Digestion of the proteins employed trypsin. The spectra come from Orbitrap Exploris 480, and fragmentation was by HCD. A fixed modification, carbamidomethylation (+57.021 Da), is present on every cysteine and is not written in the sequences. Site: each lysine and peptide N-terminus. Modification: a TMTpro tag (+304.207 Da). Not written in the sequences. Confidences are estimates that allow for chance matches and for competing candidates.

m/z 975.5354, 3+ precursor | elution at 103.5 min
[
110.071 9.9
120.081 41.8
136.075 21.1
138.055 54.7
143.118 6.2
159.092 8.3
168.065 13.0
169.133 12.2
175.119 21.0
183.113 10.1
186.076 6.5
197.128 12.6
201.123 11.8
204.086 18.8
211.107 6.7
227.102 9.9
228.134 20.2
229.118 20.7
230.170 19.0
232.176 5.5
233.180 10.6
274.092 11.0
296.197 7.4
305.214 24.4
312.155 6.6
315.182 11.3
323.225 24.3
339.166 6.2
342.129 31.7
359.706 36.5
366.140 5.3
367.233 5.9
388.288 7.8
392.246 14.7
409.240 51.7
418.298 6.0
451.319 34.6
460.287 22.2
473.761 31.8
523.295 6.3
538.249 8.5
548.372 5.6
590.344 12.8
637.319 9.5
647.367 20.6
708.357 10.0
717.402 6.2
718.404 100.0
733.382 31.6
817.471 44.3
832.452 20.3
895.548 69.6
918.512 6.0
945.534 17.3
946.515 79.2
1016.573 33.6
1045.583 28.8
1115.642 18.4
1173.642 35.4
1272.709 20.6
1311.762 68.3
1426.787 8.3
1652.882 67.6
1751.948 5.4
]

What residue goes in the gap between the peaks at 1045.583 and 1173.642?
It works out to 128.059, which fits glutamine (Q) (residue mass 128.059).

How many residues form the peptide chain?
It has 26 residues.

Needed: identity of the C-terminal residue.
That is arginine (R).

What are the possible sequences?
- SPTGAVEVQVPEDPVVALVGTDATLR [99%]

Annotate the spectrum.
169.133,internal VP-CO
175.119,y1+
197.128,internal VP
201.123,internal VE-CO
211.107,internal VE-H2O
227.102,internal PE
228.134,internal VQ
229.118,internal VE
296.197,internal PVV
305.214,intact tag
312.155,internal DPV
342.129,internal PED
367.233,internal PVVA
392.246,b1+
460.287,y4+
538.249,internal PEDPV
590.344,b3+
637.319,internal PEDPVV
647.367,b4+
718.404,b5+
733.382,y7+
817.471,b6+
832.452,y8+
945.534,y9+
946.515,b7+
1016.573,y10+
1045.583,b8+
1115.642,y11+
1173.642,b9+
1272.709,b10+
1311.762,y13+
1426.787,y14+
1652.882,y16+
1751.948,y17+

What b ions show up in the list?
b1, b3, b4, b5, b6, b7, b8, b9 and b10.

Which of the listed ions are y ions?
y1, y4, y7, y8, y9, y10, y11, y13, y14, y16 and y17.